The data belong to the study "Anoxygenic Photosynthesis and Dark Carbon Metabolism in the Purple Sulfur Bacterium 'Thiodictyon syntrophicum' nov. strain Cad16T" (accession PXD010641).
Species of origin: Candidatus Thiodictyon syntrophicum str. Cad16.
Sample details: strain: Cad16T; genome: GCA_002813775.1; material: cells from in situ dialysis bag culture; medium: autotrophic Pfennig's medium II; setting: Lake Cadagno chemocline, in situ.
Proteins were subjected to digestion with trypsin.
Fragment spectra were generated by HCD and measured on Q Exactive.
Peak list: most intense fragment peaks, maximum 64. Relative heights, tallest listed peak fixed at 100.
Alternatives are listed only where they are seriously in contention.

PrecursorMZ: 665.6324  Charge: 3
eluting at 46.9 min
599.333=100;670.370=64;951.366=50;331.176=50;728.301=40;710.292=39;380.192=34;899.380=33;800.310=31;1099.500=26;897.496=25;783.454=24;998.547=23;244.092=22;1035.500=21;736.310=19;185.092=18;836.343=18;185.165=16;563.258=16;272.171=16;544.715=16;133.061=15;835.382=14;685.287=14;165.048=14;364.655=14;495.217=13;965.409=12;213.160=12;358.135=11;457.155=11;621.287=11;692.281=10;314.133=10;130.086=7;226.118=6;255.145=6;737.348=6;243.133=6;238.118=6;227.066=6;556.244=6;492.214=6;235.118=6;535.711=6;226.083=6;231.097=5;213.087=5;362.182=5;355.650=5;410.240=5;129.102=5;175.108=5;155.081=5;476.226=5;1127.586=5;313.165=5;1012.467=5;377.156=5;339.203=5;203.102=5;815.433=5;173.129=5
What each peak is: 556.24 -> y4, 685.29 -> y5, 800.31 -> y6, 899.38 -> y7, 1012.47 -> y8, 1099.50 -> y9, 728.30 -> b6, 364.66 -> b6^2, 492.21 -> b9^2, 129.10 -> y1-H2O, 130.09 -> y1-NH3, 621.29 -> y5-CH4SO, 736.31 -> y6-CH4SO, 835.38 -> y7-CH4SO, 1035.50 -> y9-CH4SO, 377.16 -> b3-H2O, 476.23 -> b4-H2O, 563.26 -> b5-H2O, 710.29 -> b6-H2O, 355.65 -> b6-H2O^2, 965.41 -> b9-H2O
Candidate peptides:
1) EQHVSM[Oxidation]PASLVDEDM[Oxidation]FK - good
Mods: oxidation on M6 and oxidation on M15
Error: -0.4 ppm
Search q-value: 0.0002
Source protein: Glutamine synthetase (THSYN_00045, A0A2K8U1V3)
Protein positions: 27-43
Protein's organism: Candidatus Thiodictyon
Neutral mass: 1993.875 Da
Order taken from the database: E1-M6, P7-A8, D14-K17
Likely also present: TTETNLAPVMPR/2 at m/z 665.35, with 203.10 -> b2, 272.17 -> y2, 599.33 -> y5, 670.37 -> y6, 783.45 -> y7, 897.50 -> y8, 998.55 -> y9, 1127.59 -> y10